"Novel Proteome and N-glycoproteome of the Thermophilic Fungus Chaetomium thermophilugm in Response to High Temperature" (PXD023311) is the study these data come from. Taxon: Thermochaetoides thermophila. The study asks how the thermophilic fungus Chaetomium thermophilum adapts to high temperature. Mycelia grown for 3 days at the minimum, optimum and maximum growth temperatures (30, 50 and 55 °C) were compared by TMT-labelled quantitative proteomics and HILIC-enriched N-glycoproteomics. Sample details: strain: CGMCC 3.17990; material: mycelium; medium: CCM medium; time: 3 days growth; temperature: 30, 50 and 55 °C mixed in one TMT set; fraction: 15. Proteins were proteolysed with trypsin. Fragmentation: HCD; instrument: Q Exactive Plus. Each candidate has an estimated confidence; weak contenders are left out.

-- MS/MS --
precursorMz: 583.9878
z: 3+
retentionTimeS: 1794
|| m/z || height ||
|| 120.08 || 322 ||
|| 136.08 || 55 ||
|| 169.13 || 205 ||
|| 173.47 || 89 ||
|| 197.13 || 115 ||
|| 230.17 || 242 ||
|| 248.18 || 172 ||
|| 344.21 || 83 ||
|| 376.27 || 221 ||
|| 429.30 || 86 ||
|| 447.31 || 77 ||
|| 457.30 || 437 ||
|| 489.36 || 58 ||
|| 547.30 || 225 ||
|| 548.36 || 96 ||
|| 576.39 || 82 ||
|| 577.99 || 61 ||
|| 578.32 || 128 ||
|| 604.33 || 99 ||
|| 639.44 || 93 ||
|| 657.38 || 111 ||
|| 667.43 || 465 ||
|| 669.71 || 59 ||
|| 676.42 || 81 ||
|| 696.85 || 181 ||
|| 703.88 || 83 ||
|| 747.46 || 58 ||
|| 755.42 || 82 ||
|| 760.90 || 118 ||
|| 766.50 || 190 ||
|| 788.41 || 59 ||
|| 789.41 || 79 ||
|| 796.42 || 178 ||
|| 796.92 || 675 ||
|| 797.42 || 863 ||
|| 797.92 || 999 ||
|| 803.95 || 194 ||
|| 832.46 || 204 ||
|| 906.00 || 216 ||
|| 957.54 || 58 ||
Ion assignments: none made
Peptide matches: unknown
Observed mass: 1748.942 Da